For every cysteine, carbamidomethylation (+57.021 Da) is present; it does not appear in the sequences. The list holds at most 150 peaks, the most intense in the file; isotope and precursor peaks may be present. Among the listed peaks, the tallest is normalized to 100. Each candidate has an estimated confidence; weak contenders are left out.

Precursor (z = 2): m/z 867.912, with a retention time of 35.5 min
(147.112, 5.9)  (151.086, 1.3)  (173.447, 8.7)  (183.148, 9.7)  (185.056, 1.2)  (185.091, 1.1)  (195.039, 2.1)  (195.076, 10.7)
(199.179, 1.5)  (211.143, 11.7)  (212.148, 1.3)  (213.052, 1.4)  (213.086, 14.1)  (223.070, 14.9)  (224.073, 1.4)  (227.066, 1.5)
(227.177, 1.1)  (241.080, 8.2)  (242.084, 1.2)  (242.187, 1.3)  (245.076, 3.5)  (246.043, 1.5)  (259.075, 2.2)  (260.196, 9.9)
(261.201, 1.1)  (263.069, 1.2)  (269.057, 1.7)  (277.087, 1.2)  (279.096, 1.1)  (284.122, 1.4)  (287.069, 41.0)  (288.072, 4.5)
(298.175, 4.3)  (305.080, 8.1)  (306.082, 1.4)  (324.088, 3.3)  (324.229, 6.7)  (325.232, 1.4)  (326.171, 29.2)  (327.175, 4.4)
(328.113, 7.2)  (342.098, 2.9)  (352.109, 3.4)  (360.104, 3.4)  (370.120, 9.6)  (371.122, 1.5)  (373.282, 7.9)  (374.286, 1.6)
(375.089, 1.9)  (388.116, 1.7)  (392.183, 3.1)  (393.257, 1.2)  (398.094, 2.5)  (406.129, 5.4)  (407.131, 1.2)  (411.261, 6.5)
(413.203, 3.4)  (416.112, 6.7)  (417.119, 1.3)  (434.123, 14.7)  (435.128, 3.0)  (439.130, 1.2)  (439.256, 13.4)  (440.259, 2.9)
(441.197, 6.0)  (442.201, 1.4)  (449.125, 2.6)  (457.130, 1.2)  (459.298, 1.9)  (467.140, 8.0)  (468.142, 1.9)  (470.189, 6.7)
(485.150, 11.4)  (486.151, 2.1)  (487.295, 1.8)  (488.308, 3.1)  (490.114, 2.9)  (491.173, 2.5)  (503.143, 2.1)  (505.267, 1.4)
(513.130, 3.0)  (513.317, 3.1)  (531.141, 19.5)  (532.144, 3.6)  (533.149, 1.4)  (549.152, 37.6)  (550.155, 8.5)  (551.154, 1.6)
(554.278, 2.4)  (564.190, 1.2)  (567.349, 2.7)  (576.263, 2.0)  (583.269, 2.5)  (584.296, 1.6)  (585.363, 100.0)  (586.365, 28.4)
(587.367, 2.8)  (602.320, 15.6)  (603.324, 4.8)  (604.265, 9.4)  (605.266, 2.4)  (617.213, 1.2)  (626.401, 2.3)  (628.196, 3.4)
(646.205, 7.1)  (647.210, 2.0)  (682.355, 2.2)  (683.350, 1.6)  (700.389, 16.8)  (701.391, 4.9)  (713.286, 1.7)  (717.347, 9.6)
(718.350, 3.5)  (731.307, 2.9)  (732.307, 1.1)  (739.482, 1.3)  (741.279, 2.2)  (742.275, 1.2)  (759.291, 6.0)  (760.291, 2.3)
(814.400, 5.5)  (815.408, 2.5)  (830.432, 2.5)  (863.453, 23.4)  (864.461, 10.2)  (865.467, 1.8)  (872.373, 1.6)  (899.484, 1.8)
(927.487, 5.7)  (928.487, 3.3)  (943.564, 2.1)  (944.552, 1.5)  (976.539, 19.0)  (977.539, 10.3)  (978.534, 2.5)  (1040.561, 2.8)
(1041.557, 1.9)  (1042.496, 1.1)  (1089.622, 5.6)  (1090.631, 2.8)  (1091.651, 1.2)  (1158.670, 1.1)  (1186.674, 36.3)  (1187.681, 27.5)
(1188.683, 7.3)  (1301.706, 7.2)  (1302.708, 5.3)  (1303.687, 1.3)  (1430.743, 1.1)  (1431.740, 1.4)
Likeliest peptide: (ac)-M(ox)DEDPLLYDPDIIK (0.80)
Peak assignments:
147.11 y1
260.20 y2
373.28 y3
488.31 y4
585.36 y5
700.39 y6
863.45 y7
976.54 y8
1089.62 y9
1186.67 y10
1301.71 y11
1430.74 y12
305.08 b2
434.12 b3
549.15 b4
646.21 b5
759.29 b6
872.37 b7
242.19 y2-H2O
567.35 y5-H2O
241.08 b2-CH4SO
287.07 b2-H2O
416.11 b3-H2O
485.15 b4-CH4SO
531.14 b4-H2O
628.20 b5-H2O
741.28 b6-H2O
277.09 a2
406.13 a3
183.15 int(PL-CO)
185.09 int(DP-CO)
211.14 int(PL)
213.09 int(DP)
227.07 int(DE-H2O)
227.18 int(LL)
245.08 int(DE)
279.10 int(YD)
324.23 int(PLL)
326.17 int(DPL)
328.11 int(DPD)
360.10 int(DED)
392.18 int(LYD)
439.26 int(DPLL)
441.20 int(DPDI)
487.30 int(PLLY)
505.27 int(LLYD)
602.32 int(PLLYD)
212.15 int(PL) 13C
242.08 b2-CH4SO 13C
261.20 y2 13C
288.07 b2-H2O 13C
306.08 b2 13C
325.23 int(PLL) 13C
327.18 int(DPL) 13C
374.29 y3 13C
407.13 a3 13C
417.12 b3-H2O 13C
435.13 b3 13C
440.26 int(DPLL) 13C
442.20 int(DPDI) 13C
486.15 b4-CH4SO 13C
532.14 b4-H2O 13C
533.15 b4-H2O 13C2
550.16 b4 13C
551.15 b4 13C2
586.37 y5 13C
587.37 y5 13C2
603.32 int(PLLYD) 13C
647.21 b5 13C
701.39 y6 13C
760.29 b6 13C
864.46 y7 13C
865.47 y7 13C2
977.54 y8 13C
978.53 y8 13C2
1090.63 y9 13C
1187.68 y10 13C
1188.68 y10 13C2
1302.71 y11 13C
1431.74 y12 13C

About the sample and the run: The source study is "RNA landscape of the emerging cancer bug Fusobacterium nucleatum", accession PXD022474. Sample origin: Fusobacterium nucleatum subsp. nucleatum ATCC 23726. The sample: strain: ATCC 23726. Peptides were generated by digestion with trypsin. The fragmentation method was HCD, and the measurements were made on Orbitrap Fusion.